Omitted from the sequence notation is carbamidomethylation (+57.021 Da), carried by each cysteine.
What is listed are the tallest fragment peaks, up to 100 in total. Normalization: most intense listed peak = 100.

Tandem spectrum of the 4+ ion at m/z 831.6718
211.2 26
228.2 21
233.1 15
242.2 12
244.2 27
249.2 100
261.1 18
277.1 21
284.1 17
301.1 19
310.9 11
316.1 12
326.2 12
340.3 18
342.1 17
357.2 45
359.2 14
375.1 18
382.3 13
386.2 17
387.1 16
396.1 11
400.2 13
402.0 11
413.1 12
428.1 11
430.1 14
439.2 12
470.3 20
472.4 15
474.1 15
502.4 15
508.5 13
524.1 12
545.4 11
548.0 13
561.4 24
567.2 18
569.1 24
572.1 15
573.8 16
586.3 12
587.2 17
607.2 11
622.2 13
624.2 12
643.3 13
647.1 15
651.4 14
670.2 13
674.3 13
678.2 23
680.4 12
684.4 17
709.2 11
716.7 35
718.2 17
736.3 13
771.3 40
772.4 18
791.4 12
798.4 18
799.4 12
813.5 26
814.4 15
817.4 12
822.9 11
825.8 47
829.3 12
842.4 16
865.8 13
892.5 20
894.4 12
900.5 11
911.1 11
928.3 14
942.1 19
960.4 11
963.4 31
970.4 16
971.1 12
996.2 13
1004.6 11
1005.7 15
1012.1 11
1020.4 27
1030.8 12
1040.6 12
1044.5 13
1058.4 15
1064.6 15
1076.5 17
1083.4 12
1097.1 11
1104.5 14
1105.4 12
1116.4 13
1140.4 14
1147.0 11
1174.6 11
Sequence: KETDLPIM(+15.99)LNVSMHEQGVLQDGTPLSDALR (75%) / KETDLPIMLNVSM(+15.99)HEQGVLQDGTPLSDALR (20%)
From protein: Bifunctional homocysteine S-methyltransferase/5,10-methylenetetrahydrofolate reductase (yitJ, O06745) | Position in protein: 157-186 | Organism: Bacillus subtilis
Peak assignments (first sequence): {"y3 or b3": 359.2, "y5": 561.4, "b5": 587.2, "y6": 674.3, "b6": 684.4, "y7": 771.3, "y7 iso1": 772.4, "b16++": 942.1, "y10": 1044.5}

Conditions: Organism(s): Bacillus subtilis subsp. subtilis NCIB 3610 = ATCC 6051 = DSM 10. Experimental condition: strain: NCIB 3610; material: pellicle biofilm cells; time: 28 h. Digestion of the proteins employed trypsin. Fragment ions were generated by HCD. MS2 resolution: low (0.5 m/z tolerance).